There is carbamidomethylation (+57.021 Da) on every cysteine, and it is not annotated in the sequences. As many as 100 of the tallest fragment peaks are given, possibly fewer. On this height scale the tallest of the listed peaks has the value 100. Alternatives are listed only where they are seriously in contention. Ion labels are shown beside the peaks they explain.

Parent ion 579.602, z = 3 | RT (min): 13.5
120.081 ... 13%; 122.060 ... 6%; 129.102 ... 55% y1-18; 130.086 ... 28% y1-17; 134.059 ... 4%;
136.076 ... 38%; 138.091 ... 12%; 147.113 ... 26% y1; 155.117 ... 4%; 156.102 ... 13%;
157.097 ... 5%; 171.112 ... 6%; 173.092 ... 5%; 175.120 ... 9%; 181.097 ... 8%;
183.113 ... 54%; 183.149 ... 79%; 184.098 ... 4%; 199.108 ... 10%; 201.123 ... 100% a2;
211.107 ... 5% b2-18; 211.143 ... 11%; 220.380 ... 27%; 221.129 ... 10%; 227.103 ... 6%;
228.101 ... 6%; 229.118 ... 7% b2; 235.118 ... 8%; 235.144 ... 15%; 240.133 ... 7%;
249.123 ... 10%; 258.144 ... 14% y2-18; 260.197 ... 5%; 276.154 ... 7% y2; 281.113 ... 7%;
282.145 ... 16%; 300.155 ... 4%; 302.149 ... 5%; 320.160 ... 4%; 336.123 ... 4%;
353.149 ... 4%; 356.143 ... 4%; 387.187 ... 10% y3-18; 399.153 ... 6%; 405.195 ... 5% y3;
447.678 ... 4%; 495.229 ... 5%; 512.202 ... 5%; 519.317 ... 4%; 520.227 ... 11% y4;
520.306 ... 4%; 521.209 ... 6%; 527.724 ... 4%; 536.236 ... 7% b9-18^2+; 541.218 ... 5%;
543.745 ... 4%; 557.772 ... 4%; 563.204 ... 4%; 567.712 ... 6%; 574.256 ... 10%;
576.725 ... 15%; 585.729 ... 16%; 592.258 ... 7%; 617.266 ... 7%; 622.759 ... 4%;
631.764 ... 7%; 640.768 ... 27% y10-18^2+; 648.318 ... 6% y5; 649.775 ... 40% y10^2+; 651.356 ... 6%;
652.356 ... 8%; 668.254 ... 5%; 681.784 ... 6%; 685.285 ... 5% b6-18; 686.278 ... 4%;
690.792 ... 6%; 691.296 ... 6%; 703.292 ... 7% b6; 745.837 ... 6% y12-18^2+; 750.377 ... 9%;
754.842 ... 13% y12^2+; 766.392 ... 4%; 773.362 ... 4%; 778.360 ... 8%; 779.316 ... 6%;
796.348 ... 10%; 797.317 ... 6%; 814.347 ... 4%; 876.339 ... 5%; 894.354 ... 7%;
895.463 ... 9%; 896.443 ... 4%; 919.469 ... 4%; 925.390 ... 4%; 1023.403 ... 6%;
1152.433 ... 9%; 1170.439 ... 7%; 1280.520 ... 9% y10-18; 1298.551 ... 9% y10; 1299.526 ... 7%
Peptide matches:
  EVPIPEEEKKDEEK plus a calcium ion in place of two protons (+37.947 Da), site not determined, 0.90
Measured neutral mass: 1735.784 Da

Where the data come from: Species sampled: Saccharomyces cerevisiae. Sample details: strain: BY4741; material: anti-HA immunoprecipitate of cell lysate; genotype: rub1 deletion expressing HA-tagged P. falciparum NEDD8; treatment: anti-HA immunoprecipitation; medium: YPD; extract: in-gel tryptic digest. The sample was digested using trypsin. Fragmentation by HCD; spectra measured on Q Exactive HF.